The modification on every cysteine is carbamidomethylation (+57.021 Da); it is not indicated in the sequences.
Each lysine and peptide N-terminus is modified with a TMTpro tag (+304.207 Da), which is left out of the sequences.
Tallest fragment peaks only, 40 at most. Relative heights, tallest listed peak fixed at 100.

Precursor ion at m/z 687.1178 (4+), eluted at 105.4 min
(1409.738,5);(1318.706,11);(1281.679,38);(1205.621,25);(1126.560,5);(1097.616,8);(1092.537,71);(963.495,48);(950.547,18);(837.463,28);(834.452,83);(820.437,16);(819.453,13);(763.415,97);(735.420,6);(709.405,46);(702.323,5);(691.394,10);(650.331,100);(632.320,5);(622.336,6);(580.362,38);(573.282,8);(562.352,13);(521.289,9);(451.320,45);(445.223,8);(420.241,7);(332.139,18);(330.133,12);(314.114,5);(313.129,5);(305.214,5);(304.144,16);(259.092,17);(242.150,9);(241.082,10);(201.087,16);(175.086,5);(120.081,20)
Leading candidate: DTELAEELLQW(+15.99)FLQEEK [favoured, 75%]
Marked peaks:
(1409.738,5) = y8-H2O;(1318.706,11) = b9;(1281.679,38) = y7-H2O;(1205.621,25) = b8;(1126.560,5) = ?;(1097.616,8) = y6;(1092.537,71) = b7;(963.495,48) = b6;(950.547,18) = y5;(837.463,28) = y4;(834.452,83) = b5;(820.437,16) = y4-NH3;(819.453,13) = y4-H2O;(763.415,97) = b4;(735.420,6) = a4;(709.405,46) = y3;(702.323,5) = ?;(691.394,10) = y3-H2O;(650.331,100) = b3;(632.320,5) = b3-H2O;(622.336,6) = a3;(580.362,38) = y2;(573.282,8) = ?;(562.352,13) = y2-H2O;(521.289,9) = b2;(451.320,45) = y1;(445.223,8) = ?;(420.241,7) = b1;(332.139,18) = ?;(330.133,12) = ?;(314.114,5) = ?;(313.129,5) = ?;(305.214,5) = whole tag;(304.144,16) = ?;(259.092,17) = internal-EE;(242.150,9) = internal-LQ;(241.082,10) = internal-EE-H2O;(201.087,16) = internal-AE;(175.086,5) = ?;(120.081,20) = imm F

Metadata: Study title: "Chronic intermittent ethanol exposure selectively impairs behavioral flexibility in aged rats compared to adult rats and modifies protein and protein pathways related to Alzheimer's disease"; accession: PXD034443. The sample was sourced from Rattus norvegicus. Digestion of the proteins employed trypsin. The measurements were made on Q Exactive HF.